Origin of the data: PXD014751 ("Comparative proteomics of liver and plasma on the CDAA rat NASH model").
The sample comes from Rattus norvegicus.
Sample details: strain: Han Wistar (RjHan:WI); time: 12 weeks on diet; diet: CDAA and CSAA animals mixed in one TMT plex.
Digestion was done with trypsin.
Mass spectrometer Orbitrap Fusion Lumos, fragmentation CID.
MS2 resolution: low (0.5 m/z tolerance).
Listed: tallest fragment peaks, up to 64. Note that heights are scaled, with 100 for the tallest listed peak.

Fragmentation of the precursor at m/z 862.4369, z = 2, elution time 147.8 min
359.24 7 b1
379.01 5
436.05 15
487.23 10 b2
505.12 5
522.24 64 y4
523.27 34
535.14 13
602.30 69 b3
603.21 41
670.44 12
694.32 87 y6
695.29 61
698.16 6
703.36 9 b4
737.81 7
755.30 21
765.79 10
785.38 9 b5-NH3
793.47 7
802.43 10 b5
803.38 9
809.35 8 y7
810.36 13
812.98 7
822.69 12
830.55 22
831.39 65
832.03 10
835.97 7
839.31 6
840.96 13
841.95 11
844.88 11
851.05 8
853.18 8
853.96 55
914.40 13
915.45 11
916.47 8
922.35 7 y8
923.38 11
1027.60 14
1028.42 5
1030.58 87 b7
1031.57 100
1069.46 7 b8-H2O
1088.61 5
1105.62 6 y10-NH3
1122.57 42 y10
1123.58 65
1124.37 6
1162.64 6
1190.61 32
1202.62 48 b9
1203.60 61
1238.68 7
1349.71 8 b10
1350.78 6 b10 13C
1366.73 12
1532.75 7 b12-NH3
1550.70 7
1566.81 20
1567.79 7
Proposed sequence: (+229.16)-EQDTVLDGDFTVR 99%
PTMs: a TMT 6/10/11-plex tag on the N-terminus
Elemental formula: C71[13C]4H119N18[15N]O27
Precursor error: -2.0 ppm
Backbone bonds with an ion: 9 of 12
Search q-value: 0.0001
Protein match: Inter alpha-trypsin inhibitor, heavy chain 4 (Itih4, F7EYF5)
Residues: 228-240
Species: Rattus norvegicus
Observed mass: 1722.859 Da
Peptide ends: one end was not made by the enzyme